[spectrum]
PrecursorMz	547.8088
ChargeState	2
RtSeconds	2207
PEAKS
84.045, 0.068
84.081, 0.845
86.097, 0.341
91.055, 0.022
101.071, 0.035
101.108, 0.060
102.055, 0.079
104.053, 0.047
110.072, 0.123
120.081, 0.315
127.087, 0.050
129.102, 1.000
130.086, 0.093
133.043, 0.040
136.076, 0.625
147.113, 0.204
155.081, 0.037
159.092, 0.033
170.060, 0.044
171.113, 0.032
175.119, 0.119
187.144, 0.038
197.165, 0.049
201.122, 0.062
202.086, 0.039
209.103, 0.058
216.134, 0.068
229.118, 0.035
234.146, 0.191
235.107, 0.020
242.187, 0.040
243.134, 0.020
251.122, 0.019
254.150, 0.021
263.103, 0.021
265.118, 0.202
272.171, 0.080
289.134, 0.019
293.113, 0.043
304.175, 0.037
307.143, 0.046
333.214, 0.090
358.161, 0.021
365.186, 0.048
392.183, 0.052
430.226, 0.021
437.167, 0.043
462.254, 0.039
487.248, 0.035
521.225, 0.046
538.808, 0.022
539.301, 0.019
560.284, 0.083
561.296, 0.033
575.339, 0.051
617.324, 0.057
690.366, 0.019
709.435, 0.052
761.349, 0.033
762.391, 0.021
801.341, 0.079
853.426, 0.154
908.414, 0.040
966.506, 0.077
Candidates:
1. KLYDIEVSK: almost certain
Theoretical neutral mass: 1093.6019 Da
Precursor error: +1.0 ppm
Intensity explained: 65%
Backbone bonds with an ion: 8 of 8
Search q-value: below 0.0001
Protein's organism: Dreissena polymorpha
Measured neutral mass: 1093.603 Da
Peaks accounted for: {"147.113": "y1 +K", "234.146": "y2 +S", "333.214": "y3 +V", "462.254": "y4 +E", "575.339": "y5 +I", "690.366": "y6 +D", "853.426": "y7 +Y", "966.506": "y8 +L", "242.187": "b2 +KL", "762.391": "b6", "129.102": "y1-H2O", "130.086": "y1-NH3", "216.134": "y2-H2O", "101.108": "a1", "538.808": "precursor-H2O^2", "539.301": "precursor-NH3^2", "358.161": "internal-DIE", "392.183": "internal-LYD", "521.225": "internal-YDIE", "84.045": "imm(E-H2O)", "84.081": "imm(K-NH3)", "86.097": "imm(L/I)", "102.055": "imm(E)", "136.076": "imm(Y)"}

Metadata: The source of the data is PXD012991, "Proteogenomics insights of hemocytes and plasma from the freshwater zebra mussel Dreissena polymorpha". This one is from Dreissena polymorpha. The enzyme used for digestion was trypsin. The mass spectrometer was Q Exactive.